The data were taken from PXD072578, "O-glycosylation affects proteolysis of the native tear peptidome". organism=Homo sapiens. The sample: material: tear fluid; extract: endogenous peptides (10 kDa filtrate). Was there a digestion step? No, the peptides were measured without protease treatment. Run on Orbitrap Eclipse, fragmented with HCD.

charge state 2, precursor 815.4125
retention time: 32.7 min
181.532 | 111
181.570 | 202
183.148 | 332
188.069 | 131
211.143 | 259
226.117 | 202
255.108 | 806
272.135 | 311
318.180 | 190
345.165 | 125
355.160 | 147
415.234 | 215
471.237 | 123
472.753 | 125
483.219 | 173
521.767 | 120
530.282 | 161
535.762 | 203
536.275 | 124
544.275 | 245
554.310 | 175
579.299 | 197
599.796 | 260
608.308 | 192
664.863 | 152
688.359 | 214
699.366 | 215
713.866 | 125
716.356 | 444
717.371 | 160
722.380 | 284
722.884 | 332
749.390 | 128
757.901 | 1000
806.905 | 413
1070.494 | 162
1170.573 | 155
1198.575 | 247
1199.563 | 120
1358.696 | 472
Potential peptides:
- DRPARHPQEQPLW, very likely
Formula: C72H108N24O20
Theoretical neutral mass: 1628.8172 Da
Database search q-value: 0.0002
Protein match: Proline-rich protein 4 (PRR4, Q16378)
Position in protein: 122-134
Neutral mass: 1628.810 Da
Residues the ladder does not order: P3-E9, L12-W13
Explained peaks: 183.148 (int. PL-CO), 211.143 (int. PL), 226.117 (int. PQ), 255.108 (b2-NH3), 272.135 (b2), 318.180 (y2), 355.160 (int. PQE), 415.234 (y3), 471.237 (b8-NH3^2), 483.219 (int. PQEQ), 535.762 (b9-NH3^2), 544.275 (b9^2), 579.299 (b5-NH3), 608.308 (b10^2), 716.356 (b6-NH3), 749.390 (y12-NH3^2), 757.901 (y12^2), 806.905 (precursor-NH3^2), 1198.575 (b10-NH3), 1358.696 (y11)